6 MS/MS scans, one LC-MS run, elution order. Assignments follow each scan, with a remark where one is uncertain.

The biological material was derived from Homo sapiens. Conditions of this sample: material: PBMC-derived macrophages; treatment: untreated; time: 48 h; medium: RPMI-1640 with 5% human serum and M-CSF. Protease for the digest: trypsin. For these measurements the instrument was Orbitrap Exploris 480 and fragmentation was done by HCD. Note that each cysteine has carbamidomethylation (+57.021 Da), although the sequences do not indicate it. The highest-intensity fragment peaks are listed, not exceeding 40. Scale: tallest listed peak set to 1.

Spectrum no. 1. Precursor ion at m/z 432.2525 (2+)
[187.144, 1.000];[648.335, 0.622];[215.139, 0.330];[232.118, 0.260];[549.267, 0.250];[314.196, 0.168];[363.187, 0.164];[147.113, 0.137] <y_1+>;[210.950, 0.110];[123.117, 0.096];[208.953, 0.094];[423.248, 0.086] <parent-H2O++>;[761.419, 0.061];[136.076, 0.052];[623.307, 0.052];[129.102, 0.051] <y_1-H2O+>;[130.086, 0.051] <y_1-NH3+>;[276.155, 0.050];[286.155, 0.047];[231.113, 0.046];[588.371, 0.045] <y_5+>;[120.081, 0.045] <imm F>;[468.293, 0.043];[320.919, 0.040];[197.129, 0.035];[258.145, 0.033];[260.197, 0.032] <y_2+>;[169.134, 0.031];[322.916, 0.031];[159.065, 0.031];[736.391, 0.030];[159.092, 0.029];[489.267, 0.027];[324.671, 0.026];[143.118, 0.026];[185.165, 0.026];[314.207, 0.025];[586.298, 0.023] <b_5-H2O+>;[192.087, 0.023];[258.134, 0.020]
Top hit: QFSQILK, probability 90%
Monoisotopic mass: 862.4913 Da
Explained intensity: 11%
Cleavages seen: 3 of 6
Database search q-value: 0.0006

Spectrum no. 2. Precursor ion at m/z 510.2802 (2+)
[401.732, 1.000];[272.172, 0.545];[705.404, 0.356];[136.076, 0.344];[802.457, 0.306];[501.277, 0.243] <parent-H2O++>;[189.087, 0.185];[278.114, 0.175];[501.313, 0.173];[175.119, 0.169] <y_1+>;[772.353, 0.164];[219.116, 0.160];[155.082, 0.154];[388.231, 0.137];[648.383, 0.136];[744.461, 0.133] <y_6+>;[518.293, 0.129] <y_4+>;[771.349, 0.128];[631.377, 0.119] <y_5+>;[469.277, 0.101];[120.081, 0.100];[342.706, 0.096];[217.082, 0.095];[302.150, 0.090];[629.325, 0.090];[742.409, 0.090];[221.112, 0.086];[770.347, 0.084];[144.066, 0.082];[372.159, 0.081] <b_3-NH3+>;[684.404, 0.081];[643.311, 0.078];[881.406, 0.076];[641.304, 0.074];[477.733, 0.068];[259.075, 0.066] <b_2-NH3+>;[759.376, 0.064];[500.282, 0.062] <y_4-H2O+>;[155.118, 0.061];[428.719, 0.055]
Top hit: QM[+15.9949]LLELTR, probability 99%
Monoisotopic mass: 1018.5481 Da
Explained intensity: 16%
Cleavages seen: 4 of 7
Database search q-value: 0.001
Another precursor seems to contribute: DTPGFIVNR [z=2] - b_2+ 217.08, y_3+ 388.23, y_4+ 501.31, y_5+ 648.38, y_6+ 705.40, y_7+ 802.46

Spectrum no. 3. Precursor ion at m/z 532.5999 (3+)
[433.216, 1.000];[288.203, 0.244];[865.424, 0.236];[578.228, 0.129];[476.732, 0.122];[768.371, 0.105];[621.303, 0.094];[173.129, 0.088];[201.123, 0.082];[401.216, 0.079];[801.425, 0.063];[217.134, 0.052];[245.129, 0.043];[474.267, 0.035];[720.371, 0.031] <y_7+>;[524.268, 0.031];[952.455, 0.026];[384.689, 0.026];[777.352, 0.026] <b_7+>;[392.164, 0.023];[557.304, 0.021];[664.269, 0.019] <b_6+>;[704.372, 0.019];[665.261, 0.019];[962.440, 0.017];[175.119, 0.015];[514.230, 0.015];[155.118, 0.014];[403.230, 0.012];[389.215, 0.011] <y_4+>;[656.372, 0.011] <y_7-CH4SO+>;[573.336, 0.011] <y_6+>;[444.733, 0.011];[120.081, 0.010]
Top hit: EHGPENIVM[+15.9949]AIAGNK, probability 90%
Monoisotopic mass: 1594.7773 Da
Explained intensity: 4%
Cleavages seen: 5 of 14
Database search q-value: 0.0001
Another precursor seems to contribute: LSPFM[+15.9949]ADIR [z=2] - y_1+ 175.12, b_2+ 201.12, y_2+ 288.20, y_3+ 403.23, y_4+ 474.27, y_5+ 621.30, y_6+ 768.37, y_7+ 865.42, y_8+ 952.46

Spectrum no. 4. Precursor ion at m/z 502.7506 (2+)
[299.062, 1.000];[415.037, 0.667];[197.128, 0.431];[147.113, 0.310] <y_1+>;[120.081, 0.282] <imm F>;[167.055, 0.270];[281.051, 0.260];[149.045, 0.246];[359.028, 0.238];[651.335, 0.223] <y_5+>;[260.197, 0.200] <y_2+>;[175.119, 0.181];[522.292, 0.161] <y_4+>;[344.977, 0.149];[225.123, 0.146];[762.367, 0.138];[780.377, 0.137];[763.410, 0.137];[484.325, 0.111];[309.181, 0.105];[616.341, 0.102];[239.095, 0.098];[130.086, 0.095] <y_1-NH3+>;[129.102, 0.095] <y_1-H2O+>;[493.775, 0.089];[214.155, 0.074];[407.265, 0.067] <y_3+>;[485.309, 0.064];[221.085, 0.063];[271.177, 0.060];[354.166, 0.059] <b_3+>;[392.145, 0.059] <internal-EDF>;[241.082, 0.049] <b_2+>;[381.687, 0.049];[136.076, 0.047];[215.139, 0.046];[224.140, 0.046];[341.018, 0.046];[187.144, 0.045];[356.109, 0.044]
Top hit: [-17.0265]-QELEDFIK, probability 99%
Monoisotopic mass: 1003.4862 Da
Explained intensity: 24%
Cleavages seen: 6 of 7
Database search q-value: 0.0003

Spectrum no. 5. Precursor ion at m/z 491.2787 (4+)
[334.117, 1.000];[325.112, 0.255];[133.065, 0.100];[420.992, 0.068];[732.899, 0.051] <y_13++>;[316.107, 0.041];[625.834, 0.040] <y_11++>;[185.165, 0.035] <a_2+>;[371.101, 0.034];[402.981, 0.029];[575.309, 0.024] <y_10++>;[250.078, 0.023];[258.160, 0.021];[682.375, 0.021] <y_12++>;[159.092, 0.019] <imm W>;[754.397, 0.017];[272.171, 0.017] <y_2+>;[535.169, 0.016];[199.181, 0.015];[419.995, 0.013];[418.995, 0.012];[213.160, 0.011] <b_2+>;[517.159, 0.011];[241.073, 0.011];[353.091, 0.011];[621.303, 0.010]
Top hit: VLWVTLTGIEGHRVEPR, probability 90%
Monoisotopic mass: 1961.0847 Da
Explained intensity: 11%
Cleavages seen: 6 of 16
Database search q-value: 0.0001

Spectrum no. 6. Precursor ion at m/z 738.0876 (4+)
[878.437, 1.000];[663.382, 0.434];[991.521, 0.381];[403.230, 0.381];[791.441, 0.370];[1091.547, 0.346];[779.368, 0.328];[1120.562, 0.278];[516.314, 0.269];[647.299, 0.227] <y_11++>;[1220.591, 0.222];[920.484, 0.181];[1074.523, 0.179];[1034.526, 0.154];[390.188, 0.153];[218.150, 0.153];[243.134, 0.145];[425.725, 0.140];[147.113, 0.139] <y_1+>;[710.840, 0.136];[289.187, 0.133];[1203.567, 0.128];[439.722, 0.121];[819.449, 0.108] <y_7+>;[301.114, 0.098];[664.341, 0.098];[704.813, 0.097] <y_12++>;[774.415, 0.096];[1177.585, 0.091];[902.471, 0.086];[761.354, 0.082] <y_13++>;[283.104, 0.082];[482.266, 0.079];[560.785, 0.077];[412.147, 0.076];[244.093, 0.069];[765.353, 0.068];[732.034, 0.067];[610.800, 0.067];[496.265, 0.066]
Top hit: VGHM[+15.9949]SSVELDDELLDPDM[+15.9949]DPPHPFPK, probability 60%; else anything else, probability 40%
Another precursor seems to contribute: LGEHNIDVLEGNEQFINAAK [z=3] - y_2+ 218.15, y_3+ 289.19, y_4+ 403.23, y_5+ 516.31, y_6+ 663.38, b_6+ 664.34, b_7+ 779.37, y_7+ 791.44, b_8+ 878.44, y_8+ 920.48, b_9+ 991.52, y_9+ 1034.53, y_10+ 1091.55, b_10+ 1120.56, b_11+ 1177.59, y_11+ 1220.59